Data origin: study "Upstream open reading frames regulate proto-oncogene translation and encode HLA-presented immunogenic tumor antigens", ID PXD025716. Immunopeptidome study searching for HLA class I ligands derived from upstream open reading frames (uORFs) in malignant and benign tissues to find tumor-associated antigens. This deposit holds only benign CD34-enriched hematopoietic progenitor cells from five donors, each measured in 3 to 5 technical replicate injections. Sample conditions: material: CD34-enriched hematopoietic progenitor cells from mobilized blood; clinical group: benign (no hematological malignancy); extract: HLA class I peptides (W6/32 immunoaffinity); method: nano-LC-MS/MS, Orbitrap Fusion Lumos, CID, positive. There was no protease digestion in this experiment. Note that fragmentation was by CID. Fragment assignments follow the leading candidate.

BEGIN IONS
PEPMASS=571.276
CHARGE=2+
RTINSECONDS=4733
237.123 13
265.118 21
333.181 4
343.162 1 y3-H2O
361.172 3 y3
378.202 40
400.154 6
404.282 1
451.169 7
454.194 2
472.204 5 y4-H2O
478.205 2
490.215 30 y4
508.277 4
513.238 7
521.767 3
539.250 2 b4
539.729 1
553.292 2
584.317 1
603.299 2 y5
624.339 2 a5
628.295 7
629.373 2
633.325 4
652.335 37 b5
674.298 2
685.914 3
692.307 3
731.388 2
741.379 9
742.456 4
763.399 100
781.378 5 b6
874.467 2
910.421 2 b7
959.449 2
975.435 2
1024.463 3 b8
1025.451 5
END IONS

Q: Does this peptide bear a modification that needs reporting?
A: None.

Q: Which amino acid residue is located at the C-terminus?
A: The residue is valine (V).

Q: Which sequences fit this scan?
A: YFDLIEENV
Chance of being right: 99%
Probable second peptide in the scan: TYIPGTQITF, charge 2, m/z 570.80; its peaks: 265.118 [b2]; 378.202 [b3]; 508.277 [y4]; 633.325 [b6]; 763.399 [y7]; 874.467 [b8]